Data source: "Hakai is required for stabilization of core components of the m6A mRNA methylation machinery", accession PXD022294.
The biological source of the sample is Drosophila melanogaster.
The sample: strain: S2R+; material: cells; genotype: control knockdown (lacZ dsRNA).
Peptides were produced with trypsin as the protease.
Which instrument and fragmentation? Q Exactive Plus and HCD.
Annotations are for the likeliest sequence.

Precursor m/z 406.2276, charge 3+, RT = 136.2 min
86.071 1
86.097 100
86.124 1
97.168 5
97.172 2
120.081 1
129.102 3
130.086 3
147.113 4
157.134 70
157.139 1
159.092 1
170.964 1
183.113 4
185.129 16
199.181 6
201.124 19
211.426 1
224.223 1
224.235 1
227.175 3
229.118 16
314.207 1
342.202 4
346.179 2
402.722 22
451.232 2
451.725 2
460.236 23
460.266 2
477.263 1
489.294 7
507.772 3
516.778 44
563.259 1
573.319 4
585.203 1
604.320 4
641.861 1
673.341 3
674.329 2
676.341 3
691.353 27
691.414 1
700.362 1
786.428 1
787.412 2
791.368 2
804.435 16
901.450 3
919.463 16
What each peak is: y1 = 147.113, y3 = 489.294, y4 = 604.320, y5 = 691.353, y5 2+ = 346.179, y6 = 804.435, y6 2+ = 402.722, y7 = 919.463, y7 2+ = 460.236, y8 2+ = 516.778, y9 2+ = 573.319, b2 = 185.129, y1-H2O = 129.102, y1-NH3 = 130.086, y5-H2O = 673.341, y5-NH3 = 674.329, y6-H2O = 786.428, y6-NH3 = 787.412, y7-H2O = 901.450, y7-H2O 2+ = 451.232, y7-NH3 2+ = 451.725, y8-H2O 2+ = 507.772, a2 = 157.134, int. LS-H2O = 183.113, int. LL-CO = 199.181, int. LS = 201.124, int. LL = 227.175, int. LD = 229.118, int. LLD = 342.202, imm. L/I = 86.097, imm. W = 159.092
Assignment: ALLDLSDRWK
Reliability: confident, 99%
Modifications: none
Calculated mass: 1215.6612 Da
Precursor mass error: -0.2 ppm
Intensity explained: 93%
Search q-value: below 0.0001